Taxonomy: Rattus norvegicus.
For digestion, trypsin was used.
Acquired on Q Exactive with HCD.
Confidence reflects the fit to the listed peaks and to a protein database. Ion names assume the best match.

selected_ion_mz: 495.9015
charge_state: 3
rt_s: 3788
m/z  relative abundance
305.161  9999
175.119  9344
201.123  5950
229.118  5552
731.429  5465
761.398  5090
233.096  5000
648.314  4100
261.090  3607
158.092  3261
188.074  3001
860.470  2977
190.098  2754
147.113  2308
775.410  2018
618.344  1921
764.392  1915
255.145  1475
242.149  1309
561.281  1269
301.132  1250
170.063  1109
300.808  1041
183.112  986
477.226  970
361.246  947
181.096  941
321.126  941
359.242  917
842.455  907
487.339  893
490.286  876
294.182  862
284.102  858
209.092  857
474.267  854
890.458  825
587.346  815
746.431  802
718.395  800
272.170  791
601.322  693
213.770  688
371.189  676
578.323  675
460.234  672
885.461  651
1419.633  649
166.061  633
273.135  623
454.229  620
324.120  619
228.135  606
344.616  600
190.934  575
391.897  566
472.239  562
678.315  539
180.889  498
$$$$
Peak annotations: 175.119 y1; 158.092 y1-17; 775.410 y7; 301.132 b2; 359.242 y3; 294.182 y5^2; 474.267 y4; 587.346 y5; 718.395 y6; 273.135 a2
Putative IDs:
1. YHADSHGMLDLAR, almost certain
Modified residues: none | Intensity explained: 19% | Bonds covered: 7 of 12 | Protein's organism: Rattus norvegicus | Precursor neutral mass: 1484.683 Da